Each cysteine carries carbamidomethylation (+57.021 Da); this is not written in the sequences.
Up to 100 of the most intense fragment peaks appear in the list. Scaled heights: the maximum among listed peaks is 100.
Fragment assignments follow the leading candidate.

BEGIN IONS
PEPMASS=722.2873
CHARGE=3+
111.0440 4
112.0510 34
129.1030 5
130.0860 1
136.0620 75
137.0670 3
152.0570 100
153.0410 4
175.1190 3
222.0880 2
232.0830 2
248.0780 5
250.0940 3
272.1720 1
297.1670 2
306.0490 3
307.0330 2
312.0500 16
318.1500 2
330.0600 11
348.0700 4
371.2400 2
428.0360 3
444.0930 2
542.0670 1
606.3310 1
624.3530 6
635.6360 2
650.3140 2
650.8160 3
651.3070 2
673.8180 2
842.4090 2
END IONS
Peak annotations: 842.4090 = y16++; 129.1030 = y1-H2O; 130.0860 = y1-NH3
Putative peptide: S[+79.9663]M[+15.9949]S[+79.9663]PNGNDRAPAKDEGQSK [50%] / none of these [50%]

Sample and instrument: Origin (species): Neurospora crassa. Sample details: strain: FGSC 2489; genotype: wild type; medium: Vogel's salts, pre-grown on 2% sucrose; treatment: cellobiose; dose: 0.5%; time: 2 minute; extract: IMAC phosphopeptide enrichment. Cleaved with trypsin. Acquisition was done on Q Exactive.